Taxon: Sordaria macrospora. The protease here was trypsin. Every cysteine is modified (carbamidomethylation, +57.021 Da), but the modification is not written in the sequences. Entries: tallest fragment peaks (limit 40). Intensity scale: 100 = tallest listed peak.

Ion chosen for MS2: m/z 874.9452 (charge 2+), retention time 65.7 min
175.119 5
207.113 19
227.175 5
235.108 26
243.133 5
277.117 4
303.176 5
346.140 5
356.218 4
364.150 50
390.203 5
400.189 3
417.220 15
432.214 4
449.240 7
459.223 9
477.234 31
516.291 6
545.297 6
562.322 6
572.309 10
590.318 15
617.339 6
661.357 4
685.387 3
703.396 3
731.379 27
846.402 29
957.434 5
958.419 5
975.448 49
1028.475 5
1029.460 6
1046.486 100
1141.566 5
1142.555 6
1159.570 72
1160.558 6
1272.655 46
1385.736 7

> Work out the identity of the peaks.
175.119 is y1, 207.113 is a2, 227.175 is IL internal, 235.108 is b2, 243.133 is EI internal, 277.117 is FE internal, 303.176 is y2, 346.140 is b3-H2O, 356.218 is EIL internal, 364.150 is b3, 390.203 is FEI internal, 400.189 is y3-NH3, 417.220 is y3, 449.240 is a4, 459.223 is b4-H2O, 477.234 is b4, 516.291 is y4, 562.322 is a5, 572.309 is b5-H2O, 590.318 is b5, 617.339 is y5, 685.387 is b6-H2O, 703.396 is b6, 731.379 is y6, 846.402 is y7, 957.434 is y8-H2O, 958.419 is y8-NH3, 975.448 is y8, 1028.475 is y9-H2O, 1029.460 is y9-NH3, 1046.486 is y9, 1141.566 is y10-H2O, 1159.570 is y10, 1272.655 is y11, 1385.736 is y12

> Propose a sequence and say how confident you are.
  SFEILLAEDNTVNQR, 99%

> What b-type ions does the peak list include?
b2, b3, b4, b5 and b6.